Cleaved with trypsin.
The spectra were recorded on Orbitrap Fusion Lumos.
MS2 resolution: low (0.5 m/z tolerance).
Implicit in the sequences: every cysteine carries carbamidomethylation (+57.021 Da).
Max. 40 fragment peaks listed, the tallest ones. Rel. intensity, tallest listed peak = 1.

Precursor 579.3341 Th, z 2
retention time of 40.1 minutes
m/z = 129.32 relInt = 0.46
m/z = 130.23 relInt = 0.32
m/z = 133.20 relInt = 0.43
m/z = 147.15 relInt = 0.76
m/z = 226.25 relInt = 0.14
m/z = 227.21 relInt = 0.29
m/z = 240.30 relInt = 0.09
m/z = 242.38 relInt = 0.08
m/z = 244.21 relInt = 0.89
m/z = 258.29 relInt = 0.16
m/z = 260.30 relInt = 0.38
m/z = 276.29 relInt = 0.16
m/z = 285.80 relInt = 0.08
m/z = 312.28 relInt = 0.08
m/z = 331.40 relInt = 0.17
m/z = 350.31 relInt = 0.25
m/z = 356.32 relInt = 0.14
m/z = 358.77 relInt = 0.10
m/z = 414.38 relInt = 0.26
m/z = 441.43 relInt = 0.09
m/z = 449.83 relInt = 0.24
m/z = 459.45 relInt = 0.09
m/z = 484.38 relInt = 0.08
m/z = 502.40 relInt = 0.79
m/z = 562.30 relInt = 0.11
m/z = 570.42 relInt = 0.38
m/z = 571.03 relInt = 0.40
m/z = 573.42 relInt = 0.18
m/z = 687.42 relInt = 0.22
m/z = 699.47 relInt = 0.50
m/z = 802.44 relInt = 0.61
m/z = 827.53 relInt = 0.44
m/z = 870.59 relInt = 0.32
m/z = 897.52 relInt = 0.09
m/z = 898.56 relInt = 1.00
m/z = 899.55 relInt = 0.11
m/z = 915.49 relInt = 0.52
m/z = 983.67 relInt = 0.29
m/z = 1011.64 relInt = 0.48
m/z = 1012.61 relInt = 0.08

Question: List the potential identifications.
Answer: RVNSIEQALK
Estimated probability: 99%

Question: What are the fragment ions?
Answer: 898.56 is b(8)+ | 147.15 is y(1)+ | 699.47 is b(6)+ | 1011.64 is b(9)+ | 129.32 is a(1)+ or y(1)-H2O+ | 827.53 is b(7)+ | 260.30 is y(2)+ | 983.67 is y(9)-H2O+ or a(9)+ | 414.38 is b(7)++ | 350.31 is b(6)++ | 449.83 is b(8)++ | 331.40 is y(3)+ | 899.55 is b(8)+ iso1 | 459.45 is y(4)+ | 285.80 is b(5)++ or y(5)-H2O++ | 1012.61 is b(9)+ iso1

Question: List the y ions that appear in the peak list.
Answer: y1, y2, y3 and y4.

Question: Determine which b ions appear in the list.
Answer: b6, b7, b8 and b9.

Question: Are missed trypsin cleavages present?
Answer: n = 1; after R1.